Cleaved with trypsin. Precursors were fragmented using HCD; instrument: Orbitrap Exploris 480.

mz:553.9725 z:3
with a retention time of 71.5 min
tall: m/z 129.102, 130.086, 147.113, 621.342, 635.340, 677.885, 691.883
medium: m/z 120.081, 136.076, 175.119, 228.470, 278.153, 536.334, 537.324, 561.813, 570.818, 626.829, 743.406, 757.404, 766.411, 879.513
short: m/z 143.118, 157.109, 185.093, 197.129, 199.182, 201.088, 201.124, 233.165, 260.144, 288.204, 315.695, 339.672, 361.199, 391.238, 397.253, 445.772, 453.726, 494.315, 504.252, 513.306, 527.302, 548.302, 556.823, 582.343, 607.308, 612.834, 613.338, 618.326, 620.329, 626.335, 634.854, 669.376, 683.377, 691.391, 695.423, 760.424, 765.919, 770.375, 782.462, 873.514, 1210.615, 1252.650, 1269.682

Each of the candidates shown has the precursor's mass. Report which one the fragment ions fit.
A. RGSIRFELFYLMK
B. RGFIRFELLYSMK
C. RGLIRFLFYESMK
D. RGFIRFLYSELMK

RGFIRFLYSELMK, option D.

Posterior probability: 0.99
Identified fragments: 120.081 F immonium, 129.102 y1-H2O, 130.086 y1-NH3, 136.076 Y immonium, 147.113 y1, 260.144 y2-H2O, 278.153 y2, 315.695 b5++, 361.199 b3, 391.238 y3, 445.772 b7++, 527.302 b8++, 548.302 prec-NH3+++, 561.813 b9-H2O++, 570.818 b9++, 607.308 y5, 626.335 b10-H2O++, 626.829 b10-NH3++, 635.340 b10++, 691.883 b11++, 743.406 y12-H2O++, 757.404 b12++, 760.424 b6-NH3, 770.375 y6, 873.514 b7-NH3, 1252.650 b10-NH3, 1269.682 b10